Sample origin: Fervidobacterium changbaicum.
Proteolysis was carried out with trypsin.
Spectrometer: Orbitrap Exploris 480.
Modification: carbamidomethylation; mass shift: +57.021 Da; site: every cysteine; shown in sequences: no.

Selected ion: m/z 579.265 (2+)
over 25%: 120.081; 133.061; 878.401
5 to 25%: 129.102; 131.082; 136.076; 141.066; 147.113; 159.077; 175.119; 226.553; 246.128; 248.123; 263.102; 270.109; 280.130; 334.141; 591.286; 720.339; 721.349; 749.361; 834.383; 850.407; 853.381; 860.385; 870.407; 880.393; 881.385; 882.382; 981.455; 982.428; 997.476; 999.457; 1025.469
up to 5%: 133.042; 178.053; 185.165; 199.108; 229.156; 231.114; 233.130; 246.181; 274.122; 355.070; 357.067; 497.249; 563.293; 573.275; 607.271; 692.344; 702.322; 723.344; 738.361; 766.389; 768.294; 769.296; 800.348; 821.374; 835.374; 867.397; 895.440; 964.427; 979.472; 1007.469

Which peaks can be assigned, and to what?
133.061 y1, 120.081 imm(F), 878.401 b8, 850.407 a8, 997.476 a9, 1025.469 b9, 280.130 y2, 131.082 a2, 263.102 y2-17, 999.457 y8, 141.066 b2-18, 159.077 b2, 591.286 b5, 982.428 y8-17, 870.407 y7, 853.381 y7-17, 270.109 b3-18, 860.385 b8-18, 749.361 b7, 981.455 y8-18, 723.344 y6, 563.293 a5, 1007.469 b9-18, 573.275 b5-18

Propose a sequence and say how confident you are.
GTEFRGTEFN, high, 99%

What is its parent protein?
Peptide ABC transporter substrate-binding protein (CBS1_06675, A0ABX5QSF3), residues 277 to 286.

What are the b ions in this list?
b2, b5, b7, b8 and b9.